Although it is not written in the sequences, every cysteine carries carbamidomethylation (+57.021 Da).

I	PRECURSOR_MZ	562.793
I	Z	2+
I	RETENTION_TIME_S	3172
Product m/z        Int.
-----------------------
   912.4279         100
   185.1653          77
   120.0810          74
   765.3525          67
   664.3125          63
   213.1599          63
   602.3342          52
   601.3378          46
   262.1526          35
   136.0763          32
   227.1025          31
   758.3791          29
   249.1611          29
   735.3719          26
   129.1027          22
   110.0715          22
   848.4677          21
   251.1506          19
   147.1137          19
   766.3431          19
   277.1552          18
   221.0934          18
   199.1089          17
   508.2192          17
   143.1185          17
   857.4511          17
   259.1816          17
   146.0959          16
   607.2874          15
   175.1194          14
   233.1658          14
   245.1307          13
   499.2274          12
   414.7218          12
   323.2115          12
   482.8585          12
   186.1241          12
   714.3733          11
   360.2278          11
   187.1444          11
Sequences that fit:
#1 VLFTGVMDSR: secure
Theoretical neutral mass: 1123.5696 Da | Intensity explained: 47% | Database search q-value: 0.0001 | Source protein: Mediator of DNA damage checkpoint protein 1 (Mdc1, Q5PSV9) | Observed mass: 1123.571 Da
Peaks accounted for: y1 = 175.1194; y2 = 262.1526; y4 = 508.2192; y5 = 607.2874; y6 = 664.3125; y7 = 765.3525; y8 = 912.4279; b2 = 213.1599; b3 = 360.2278; a2 = 185.1653; imm. F = 120.0810

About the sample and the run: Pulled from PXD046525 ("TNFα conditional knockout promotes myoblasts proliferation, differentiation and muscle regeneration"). Origin (species): Mus musculus. Recorded for this sample: material: primary myoblasts; genotype: floxed control (Tnf flox); time: 2 days differentiation; extract: nuclear protein fraction. Proteolytic enzyme: trypsin. Precursors were fragmented using HCD; instrument: Orbitrap Exploris 480.